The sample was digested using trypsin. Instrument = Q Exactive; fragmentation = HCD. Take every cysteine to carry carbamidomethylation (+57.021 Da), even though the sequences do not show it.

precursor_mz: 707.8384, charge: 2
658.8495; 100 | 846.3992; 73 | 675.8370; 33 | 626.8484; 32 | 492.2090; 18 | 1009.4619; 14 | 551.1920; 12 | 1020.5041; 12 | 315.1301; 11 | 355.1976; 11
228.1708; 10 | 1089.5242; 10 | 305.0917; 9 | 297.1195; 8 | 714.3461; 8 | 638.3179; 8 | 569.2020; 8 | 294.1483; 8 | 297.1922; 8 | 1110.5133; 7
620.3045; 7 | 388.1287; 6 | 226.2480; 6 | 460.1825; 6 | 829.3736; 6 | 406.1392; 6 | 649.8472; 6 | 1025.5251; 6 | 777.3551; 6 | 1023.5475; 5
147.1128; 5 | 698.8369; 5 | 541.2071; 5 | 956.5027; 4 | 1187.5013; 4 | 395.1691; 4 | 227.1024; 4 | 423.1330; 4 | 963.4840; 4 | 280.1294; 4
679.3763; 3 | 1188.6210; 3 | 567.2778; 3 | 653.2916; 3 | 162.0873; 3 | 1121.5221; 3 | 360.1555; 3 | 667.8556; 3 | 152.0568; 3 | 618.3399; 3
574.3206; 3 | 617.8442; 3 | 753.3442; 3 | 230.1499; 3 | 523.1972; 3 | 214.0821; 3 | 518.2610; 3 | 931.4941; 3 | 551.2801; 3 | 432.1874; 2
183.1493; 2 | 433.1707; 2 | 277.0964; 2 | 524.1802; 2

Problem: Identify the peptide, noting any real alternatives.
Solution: KVS(ph)GPLDSSGLM(ox)K
Certainty: confident
Could also be: n/a

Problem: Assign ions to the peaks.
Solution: 658.8495 [precursor-H3PO4++], 675.8370 [precursor-CH4SO++], 1020.5041 [y(10)], 228.1708 [b(2)], 1089.5242 [y(11)-H3PO4], 638.3179 [y(6)], 294.1483 [y(2)], 297.1922 [b(3)-H3PO4], 620.3045 [y(6)-H2O], 777.3551 [b(7)], 1023.5475 [b(11)-H3PO4], 147.1128 [y(1)], 698.8369 [precursor-H2O++], 956.5027 [y(10)-CH4SO], 1187.5013 [y(11)], 395.1691 [b(3)], 963.4840 [y(9)], 679.3763 [b(7)-H3PO4], 1121.5221 [b(11)], 574.3206 [y(6)-CH4SO], 753.3442 [y(7)], 230.1499 [y(2)-CH4SO], 551.2801 [y(5)]
Likely also present: SGCTYPEKPDFN, 2+, precursor 707.80. Ions: 280.1294 [y(2)], 305.0917 [b(3)], 406.1392 [b(4)], 492.2090 [y(4)], 569.2020 [b(5)], 846.3992 [y(7)], 1009.4619 [y(8)], 1110.5133 [y(9)]